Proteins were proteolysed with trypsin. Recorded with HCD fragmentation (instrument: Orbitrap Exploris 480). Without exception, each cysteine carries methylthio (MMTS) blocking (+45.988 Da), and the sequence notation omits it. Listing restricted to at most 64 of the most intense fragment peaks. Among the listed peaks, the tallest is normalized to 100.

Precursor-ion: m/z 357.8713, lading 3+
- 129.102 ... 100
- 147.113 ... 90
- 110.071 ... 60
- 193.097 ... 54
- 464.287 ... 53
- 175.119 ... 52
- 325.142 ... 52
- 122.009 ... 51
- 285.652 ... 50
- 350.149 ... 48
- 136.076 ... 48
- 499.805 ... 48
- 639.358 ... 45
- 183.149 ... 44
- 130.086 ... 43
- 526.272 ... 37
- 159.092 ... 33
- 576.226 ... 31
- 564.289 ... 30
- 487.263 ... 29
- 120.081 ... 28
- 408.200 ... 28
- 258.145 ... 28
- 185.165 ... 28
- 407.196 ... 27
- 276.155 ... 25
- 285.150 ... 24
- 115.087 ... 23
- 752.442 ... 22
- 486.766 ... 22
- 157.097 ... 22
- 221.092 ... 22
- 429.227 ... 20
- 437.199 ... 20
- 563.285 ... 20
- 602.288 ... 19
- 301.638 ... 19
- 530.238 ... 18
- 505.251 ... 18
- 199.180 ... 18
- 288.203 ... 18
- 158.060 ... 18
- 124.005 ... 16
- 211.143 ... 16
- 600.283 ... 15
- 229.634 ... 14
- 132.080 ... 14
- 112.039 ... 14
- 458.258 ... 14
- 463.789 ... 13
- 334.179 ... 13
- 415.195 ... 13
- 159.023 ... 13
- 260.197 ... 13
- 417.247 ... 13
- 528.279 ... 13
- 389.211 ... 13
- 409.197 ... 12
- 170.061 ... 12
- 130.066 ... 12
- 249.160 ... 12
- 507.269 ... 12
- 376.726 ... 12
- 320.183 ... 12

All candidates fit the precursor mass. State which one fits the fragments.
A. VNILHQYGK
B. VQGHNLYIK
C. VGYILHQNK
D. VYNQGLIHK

Candidate C.

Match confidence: confident
Peak assignments:
110.071: imm H
129.102: a2
130.086: y1-NH3
136.076: imm Y
147.113: y1
157.097: b2
320.183: y5++
334.179: int GYI
376.726: y6++
389.211: y3
458.258: y7++
486.766: y8++
526.272: y4
639.358: y5
752.442: y6